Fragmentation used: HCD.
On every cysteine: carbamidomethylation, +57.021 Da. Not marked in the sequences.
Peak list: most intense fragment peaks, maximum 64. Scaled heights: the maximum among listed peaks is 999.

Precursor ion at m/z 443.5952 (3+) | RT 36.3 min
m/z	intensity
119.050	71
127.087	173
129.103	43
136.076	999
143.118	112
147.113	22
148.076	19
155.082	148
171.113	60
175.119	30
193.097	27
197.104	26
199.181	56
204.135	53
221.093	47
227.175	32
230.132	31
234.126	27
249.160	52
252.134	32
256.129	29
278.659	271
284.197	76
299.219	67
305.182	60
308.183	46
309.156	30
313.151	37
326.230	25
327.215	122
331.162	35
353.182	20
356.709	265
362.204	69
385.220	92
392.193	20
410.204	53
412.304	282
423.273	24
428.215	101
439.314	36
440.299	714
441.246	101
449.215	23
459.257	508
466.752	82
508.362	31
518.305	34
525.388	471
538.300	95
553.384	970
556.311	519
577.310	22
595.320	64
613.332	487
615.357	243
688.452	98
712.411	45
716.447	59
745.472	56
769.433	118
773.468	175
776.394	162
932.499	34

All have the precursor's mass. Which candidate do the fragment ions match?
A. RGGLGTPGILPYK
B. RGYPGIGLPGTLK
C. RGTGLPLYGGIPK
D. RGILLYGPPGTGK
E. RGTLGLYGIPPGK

Which one? D, RGILLYGPPGTGK. The b and y ions that match come to 1 for A, 1 for B, 1 for C, 15 for D and 2 for E.

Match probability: 0.99
Marked peaks:
y1: 147.113
y2: 204.135
y3: 305.182
y4: 362.204
y5: 459.257
y5++: 230.132
y6: 556.311
y6++: 278.659
y7: 613.332
y8: 776.394
b3: 327.215
b4: 440.299
b5: 553.384
b6: 716.447
b7: 773.468
y1-H2O: 129.103
y5-H2O: 441.246
y6-H2O: 538.300
y7-H2O: 595.320
b2-NH3: 197.104
b4-NH3: 423.273
a3: 299.219
a4: 412.304
a5: 525.388
a6: 688.452
a7: 745.472
internal GP-CO: 127.087
internal GI-CO: 143.118
internal GP: 155.082
internal GI: 171.113
internal YG-CO: 193.097
internal IL-CO: 199.181
internal YG: 221.093
internal IL: 227.175
internal GPP: 252.134
internal PGT: 256.129
internal GIL: 284.197
internal GPPG: 309.156
internal PGTG: 313.151
internal PPGT: 353.182
internal PPGTG: 410.204
imm(Y): 136.076